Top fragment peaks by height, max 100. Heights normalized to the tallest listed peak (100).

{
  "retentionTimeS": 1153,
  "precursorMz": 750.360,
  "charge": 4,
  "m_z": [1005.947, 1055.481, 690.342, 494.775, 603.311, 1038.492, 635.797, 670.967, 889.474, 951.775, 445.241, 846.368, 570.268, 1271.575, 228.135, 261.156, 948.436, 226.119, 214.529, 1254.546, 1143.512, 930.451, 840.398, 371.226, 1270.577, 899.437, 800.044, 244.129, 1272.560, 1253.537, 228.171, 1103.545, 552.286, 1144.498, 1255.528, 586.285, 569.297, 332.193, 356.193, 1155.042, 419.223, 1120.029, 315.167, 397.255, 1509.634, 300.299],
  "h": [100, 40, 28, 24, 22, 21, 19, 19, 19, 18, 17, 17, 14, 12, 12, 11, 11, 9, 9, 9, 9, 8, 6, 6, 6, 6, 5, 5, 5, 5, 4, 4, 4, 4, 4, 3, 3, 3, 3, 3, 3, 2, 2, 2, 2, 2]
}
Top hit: RGSQNSSEHRPPASSTSEDVKASPSSANK (90%)
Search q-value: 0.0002
Observed mass: 2997.411 Da
Order not fixed by the main ion series: R1-E8, H9-R10, P11-T16, S17-E18, K21-A22, P24-S25, N28-K29
Annotation:
228.171 int(VK)
244.129 y2-NH3
261.156 y2
315.167 y3-NH3
332.193 y3
419.223 y4
445.241 y9^2
494.775 y10^2
552.286 y11^2
570.268 b10^2
586.285 y6-NH3
603.311 y6
670.967 b19^3
690.342 y7
840.398 b16^2
846.368 b8
889.474 y9
930.451 y19^2
948.436 b18^2
1005.947 b19^2
1055.481 b20^2
1155.042 b22^2

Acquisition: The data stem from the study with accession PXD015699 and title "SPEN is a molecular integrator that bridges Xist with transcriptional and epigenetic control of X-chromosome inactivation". Organism of origin: Mus musculus. Experimental condition: material: nuclear extract; extract: GFP-trap immunoprecipitate. Proteolytic enzyme: trypsin. The peptide ions were fragmented by HCD; the mass spectrometer was Q Exactive HF-X.